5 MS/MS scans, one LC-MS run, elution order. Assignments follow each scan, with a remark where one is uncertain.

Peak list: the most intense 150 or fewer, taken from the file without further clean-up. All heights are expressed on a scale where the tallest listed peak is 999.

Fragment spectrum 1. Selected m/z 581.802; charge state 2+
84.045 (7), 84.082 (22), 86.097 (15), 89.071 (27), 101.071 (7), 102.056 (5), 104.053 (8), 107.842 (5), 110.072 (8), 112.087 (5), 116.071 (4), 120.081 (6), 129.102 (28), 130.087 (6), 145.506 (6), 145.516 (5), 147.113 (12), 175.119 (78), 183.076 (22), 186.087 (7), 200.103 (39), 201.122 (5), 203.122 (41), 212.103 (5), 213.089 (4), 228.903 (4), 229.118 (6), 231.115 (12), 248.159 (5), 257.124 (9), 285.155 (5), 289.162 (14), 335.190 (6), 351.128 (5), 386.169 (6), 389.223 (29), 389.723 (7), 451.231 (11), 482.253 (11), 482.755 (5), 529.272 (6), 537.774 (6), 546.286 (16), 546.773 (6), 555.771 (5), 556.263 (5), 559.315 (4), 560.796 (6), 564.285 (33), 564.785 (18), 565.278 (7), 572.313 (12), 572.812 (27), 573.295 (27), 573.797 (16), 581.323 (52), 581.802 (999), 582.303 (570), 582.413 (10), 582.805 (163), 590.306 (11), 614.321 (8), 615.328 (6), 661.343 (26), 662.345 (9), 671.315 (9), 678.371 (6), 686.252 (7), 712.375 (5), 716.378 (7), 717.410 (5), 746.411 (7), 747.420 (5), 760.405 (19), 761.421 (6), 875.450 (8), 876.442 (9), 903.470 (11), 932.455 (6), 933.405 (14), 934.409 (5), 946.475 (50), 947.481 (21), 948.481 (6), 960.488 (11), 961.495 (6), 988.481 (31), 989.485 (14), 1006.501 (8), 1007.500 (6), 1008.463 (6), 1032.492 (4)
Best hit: no peptide assigned

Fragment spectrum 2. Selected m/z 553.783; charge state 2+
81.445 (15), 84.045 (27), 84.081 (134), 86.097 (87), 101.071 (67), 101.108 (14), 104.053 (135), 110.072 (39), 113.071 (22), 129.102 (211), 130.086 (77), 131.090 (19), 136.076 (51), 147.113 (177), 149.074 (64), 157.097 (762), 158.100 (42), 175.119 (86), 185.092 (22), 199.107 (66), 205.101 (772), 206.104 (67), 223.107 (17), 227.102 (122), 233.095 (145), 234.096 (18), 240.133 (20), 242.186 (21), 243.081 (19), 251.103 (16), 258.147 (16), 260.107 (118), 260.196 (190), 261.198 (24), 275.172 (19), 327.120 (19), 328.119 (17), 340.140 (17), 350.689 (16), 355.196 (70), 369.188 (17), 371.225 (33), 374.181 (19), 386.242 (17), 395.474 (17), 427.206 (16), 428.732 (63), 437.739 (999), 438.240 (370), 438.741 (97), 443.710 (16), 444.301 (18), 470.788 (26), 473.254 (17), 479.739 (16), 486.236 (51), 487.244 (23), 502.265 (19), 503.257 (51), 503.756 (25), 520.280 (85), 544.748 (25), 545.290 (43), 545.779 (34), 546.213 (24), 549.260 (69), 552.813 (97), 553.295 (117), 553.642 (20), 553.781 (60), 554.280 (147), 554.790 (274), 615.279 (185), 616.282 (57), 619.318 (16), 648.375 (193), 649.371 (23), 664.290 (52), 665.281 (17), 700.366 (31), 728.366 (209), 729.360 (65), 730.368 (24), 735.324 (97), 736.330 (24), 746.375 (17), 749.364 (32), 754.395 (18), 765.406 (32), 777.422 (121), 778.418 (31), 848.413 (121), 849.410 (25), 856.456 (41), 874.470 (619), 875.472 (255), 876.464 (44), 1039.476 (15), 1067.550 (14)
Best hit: TMPEKMEIK
ID confidence: 98%
Cleavages seen: 7 of 8
Matched peaks: [(84.045, "E-H2O immonium"), (84.081, "K-NH3 immonium"), (86.097, "L/I immonium"), (101.108, "K immonium"), (104.053, "M immonium"), (129.102, "y1-H2O"), (130.086, "y1-NH3"), (131.090, "y1-NH3 iso1"), (147.113, "y1"), (199.107, "PE-CO internal"), (205.101, "a2"), (206.104, "a2 iso1"), (227.102, "PE internal"), (233.095, "b2"), (234.096, "b2 iso1"), (240.133, "EK-H2O internal"), (242.186, "y2-H2O"), (258.147, "EK internal"), (260.196, "y2"), (261.198, "y2 iso1"), (355.196, "PEK internal"), (371.225, "y3-H2O"), (428.732, "y7-H2O++"), (437.739, "y7++"), (438.240, "y7++ iso1"), (438.741, "y7++ iso2"), (486.236, "MPEK internal"), (487.244, "MPEK internal iso1"), (502.265, "y4-H2O"), (503.257, "y8++"), (503.756, "y8++ iso1"), (520.280, "y4"), (553.781, "parent++"), (615.279, "PEKME internal"), (616.282, "PEKME internal iso1"), (648.375, "y5"), (728.366, "PEKMEI internal"), (777.422, "y6"), (778.418, "y6 iso1"), (856.456, "y7-H2O"), (874.470, "y7"), (875.472, "y7 iso1")]

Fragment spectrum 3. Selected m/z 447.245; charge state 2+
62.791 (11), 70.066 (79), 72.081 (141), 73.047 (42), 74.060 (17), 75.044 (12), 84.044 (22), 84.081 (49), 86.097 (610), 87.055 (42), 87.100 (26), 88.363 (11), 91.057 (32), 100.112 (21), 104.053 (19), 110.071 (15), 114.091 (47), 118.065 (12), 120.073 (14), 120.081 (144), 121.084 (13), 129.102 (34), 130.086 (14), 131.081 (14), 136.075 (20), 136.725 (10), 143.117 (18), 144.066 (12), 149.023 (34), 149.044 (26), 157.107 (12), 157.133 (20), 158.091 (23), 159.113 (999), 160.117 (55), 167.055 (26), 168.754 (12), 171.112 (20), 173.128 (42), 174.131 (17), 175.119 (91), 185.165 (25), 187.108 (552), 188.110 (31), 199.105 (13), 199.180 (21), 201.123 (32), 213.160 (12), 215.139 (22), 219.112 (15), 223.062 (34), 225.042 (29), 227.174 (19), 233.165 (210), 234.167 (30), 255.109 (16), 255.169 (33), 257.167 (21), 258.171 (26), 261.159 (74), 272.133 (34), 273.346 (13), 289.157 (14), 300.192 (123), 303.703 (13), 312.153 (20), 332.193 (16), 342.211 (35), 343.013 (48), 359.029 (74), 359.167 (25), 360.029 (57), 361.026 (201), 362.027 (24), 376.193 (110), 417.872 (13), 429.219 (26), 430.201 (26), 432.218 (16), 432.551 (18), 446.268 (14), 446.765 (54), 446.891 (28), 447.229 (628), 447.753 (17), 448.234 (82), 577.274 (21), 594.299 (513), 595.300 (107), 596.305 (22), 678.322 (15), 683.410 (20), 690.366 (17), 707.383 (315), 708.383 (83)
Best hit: SVIFASNR
ID confidence: 70%
Other contenders: none of these - 30%
Matched peaks: [(72.081, "V immonium"), (86.097, "L/I immonium"), (87.055, "N immonium"), (87.100, "L/I immonium iso1"), (120.081, "F immonium"), (121.084, "F immonium iso1"), (157.107, "y1-H2O"), (158.091, "y1-NH3"), (159.113, "a2"), (160.117, "a2 iso1"), (175.119, "y1"), (185.165, "VI-CO internal"), (187.108, "b2"), (188.110, "b2 iso1"), (213.160, "VI internal"), (219.112, "FA internal"), (233.165, "IF-CO internal"), (234.167, "IF-CO internal iso1"), (261.159, "IF internal"), (272.133, "y2-NH3"), (300.192, "b3"), (359.167, "y3-NH3"), (376.193, "y3"), (429.219, "y4-H2O"), (430.201, "y4-NH3"), (577.274, "y5-NH3"), (594.299, "y5"), (595.300, "y5 iso1"), (596.305, "y5 iso2"), (707.383, "y6"), (708.383, "y6 iso1")]

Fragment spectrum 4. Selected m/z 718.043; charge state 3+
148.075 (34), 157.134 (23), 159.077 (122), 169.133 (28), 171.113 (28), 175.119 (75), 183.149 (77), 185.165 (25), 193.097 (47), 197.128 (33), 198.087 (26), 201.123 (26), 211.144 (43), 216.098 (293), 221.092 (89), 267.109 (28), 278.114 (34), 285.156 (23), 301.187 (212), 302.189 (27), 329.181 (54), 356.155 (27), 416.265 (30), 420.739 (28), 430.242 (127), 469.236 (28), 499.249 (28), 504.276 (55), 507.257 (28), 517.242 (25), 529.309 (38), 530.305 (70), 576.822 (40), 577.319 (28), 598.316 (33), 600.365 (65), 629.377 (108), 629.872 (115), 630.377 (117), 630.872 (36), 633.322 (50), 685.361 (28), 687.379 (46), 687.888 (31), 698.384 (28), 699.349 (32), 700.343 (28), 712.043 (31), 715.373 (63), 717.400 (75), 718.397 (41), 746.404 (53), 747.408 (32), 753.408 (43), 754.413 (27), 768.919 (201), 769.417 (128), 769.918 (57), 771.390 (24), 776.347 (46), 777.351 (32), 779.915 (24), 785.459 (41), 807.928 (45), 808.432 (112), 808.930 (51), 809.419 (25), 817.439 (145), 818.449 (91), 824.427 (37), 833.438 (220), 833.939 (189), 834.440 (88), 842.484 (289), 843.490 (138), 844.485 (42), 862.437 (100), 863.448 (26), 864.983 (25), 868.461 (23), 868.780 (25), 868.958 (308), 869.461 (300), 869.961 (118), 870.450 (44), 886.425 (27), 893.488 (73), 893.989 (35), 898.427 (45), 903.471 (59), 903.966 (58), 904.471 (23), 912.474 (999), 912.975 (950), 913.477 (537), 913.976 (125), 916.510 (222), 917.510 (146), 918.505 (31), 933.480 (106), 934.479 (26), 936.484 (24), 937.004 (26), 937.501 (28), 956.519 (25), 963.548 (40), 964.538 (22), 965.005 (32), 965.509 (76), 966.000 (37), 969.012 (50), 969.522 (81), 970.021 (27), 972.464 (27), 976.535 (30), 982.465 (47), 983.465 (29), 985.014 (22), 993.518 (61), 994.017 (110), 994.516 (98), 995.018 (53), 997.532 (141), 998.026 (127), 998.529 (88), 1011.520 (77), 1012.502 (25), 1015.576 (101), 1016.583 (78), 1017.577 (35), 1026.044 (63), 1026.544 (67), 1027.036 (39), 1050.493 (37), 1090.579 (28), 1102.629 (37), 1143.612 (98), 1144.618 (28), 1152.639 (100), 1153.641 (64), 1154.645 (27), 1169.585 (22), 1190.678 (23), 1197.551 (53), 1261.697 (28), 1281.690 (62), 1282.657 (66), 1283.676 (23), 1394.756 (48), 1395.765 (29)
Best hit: no confident match

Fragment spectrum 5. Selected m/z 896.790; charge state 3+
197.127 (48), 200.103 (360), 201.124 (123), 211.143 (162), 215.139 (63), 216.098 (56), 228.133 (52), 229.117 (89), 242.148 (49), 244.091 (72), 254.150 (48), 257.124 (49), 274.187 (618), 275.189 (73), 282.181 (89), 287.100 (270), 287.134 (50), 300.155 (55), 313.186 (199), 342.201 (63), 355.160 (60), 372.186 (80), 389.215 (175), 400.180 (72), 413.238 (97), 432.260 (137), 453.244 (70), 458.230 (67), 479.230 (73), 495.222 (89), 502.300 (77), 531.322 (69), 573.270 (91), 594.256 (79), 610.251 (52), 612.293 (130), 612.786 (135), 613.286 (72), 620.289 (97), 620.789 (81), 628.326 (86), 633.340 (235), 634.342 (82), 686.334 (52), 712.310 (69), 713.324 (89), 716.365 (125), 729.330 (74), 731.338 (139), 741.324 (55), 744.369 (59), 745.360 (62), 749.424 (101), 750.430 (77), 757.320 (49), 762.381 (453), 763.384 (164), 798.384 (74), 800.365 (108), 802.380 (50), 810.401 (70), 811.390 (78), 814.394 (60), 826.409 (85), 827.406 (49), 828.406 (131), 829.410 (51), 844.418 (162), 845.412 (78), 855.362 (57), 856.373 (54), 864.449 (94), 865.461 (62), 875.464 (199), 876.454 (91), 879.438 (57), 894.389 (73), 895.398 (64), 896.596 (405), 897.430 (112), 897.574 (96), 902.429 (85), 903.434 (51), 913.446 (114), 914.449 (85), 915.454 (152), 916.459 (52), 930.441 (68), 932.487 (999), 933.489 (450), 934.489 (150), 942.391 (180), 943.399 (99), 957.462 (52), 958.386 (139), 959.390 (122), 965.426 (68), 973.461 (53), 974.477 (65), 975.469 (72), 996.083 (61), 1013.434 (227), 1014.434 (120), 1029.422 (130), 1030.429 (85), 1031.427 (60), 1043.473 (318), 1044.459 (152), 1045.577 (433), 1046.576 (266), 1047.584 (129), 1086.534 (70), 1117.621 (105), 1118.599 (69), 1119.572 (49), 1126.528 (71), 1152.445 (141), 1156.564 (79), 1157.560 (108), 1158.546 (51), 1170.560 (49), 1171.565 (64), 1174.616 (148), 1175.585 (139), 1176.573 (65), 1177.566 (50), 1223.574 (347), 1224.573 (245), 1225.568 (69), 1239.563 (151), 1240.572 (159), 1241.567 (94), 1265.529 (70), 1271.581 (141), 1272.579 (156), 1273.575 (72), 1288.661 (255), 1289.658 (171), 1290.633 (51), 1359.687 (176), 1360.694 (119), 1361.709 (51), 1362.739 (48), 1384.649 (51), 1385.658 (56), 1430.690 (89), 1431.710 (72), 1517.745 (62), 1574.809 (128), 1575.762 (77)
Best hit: no peptide assigned

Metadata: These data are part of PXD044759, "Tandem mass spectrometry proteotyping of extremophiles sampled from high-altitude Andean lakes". Recorded for this sample: organism: unclassified Chromatiaceae bacterium; strain: isolate SS13; material: cells. enzyme=trypsin. Spectra were acquired on Q Exactive HF.